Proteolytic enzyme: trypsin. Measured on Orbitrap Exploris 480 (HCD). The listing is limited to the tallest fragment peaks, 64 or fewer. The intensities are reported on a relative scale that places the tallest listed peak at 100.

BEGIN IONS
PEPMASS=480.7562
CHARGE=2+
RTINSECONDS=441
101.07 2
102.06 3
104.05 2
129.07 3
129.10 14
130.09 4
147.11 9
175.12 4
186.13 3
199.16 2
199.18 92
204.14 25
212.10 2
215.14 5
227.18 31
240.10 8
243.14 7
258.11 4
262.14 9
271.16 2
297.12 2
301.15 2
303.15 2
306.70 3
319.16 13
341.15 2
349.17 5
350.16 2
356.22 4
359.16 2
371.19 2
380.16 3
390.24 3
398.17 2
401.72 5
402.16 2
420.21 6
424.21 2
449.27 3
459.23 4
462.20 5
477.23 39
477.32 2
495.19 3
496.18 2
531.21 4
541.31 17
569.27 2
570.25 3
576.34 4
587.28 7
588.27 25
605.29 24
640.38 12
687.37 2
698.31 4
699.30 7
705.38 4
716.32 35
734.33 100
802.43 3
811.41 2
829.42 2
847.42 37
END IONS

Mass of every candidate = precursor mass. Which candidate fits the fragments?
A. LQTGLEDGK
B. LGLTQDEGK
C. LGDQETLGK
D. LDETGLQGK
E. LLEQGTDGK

E, sequence LLEQGTDGK. Matched fragment ions of the b and y series: 5 for A, 4 for B, 4 for C, 4 for D and 12 for E.

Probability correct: 99%
Fragment assignments:
| m/z | ion |
|---|---|
| 101.07 | imm. Q |
| 102.06 | imm. E |
| 129.10 | y1-H2O |
| 130.09 | y1-NH3 |
| 147.11 | y1 |
| 186.13 | y2-H2O |
| 199.18 | a2 |
| 204.14 | y2 |
| 215.14 | LE-CO internal |
| 227.18 | b2 |
| 240.10 | EQ-H2O internal |
| 243.14 | LE internal |
| 258.11 | EQ internal |
| 301.15 | y3-H2O |
| 303.15 | y6 2+ |
| 319.16 | y3 |
| 356.22 | b3 |
| 359.16 | y7-NH3 2+ |
| 371.19 | LEQ internal |
| 402.16 | QGTD internal |
| 420.21 | y4 |
| 424.21 | y8 2+ |
| 477.23 | y5 |
| 587.28 | y6-H2O |
| 588.27 | y6-NH3 |
| 605.29 | y6 |
| 716.32 | y7-H2O |
| 734.33 | y7 |
| 829.42 | y8-H2O |
| 847.42 | y8 |
Further peaks fit a co-eluting peptide: IVRGDVPESVKDK (3+, m/z 481.27): y2 262.14, y3 390.24, b5 541.31, y5 576.34, b6 640.38, y6 705.38, y7 802.43